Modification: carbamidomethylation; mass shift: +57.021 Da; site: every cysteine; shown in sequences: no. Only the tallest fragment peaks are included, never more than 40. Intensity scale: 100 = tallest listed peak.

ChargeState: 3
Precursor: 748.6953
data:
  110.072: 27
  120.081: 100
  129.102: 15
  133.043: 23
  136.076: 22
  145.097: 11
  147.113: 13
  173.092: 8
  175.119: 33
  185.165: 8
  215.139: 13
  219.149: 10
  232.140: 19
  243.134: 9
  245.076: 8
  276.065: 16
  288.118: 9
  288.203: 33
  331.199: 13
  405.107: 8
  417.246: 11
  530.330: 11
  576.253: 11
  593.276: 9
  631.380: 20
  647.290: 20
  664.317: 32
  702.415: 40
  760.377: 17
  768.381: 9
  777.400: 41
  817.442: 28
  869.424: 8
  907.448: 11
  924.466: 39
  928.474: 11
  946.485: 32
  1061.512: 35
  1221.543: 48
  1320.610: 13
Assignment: QQHAQALFVCDEDATLELR, almost certain
PTMs: only the fixed ones | Molecular formula: C95H150N28O33S | Calculated mass: 2243.0641 Da | Backbone bonds with an ion: 14 of 18 | Cleavage: one end was not made by the enzyme
Fragment matches: 120.081 = imm. F; 1221.543 = y10; 777.400 = b7; 702.415 = y6; 924.466 = b8; 1061.512 = y9; 288.203 = y2; 175.119 = y1; 664.317 = b6; 946.485 = y8; 817.442 = y7; 110.072 = imm. H; 133.043 = imm. C(cam); 631.380 = y5; 647.290 = b6-NH3; 760.377 = b7-NH3; 276.065 = internal CD; 215.139 = internal TL; 1320.610 = y11; 907.448 = b8-NH3; 928.474 = y8-H2O; 145.097 = internal AT-CO; 530.330 = y4; 417.246 = y3; 576.253 = b5-NH3; 243.134 = internal LE; 288.118 = internal DAT; 593.276 = b5; 245.076 = internal DE; 173.092 = internal AT; 405.107 = internal CDE

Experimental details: Species listed for the study: Spodoptera frugiperda and Trichoplusia ni. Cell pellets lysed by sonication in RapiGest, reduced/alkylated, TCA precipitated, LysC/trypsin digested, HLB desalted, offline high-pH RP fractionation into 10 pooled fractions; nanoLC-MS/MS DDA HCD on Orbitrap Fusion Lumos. Conditions of this sample: strain: Sf21; material: cells; extract: tryptic peptides, high pH reversed-phase prefractionated; method: MaxQuant Andromeda peak list, HCD FTMS. For digestion, trypsin was used. Peaks come from MaxQuant's processed lists, in which most multiply charged fragments are given as 1+.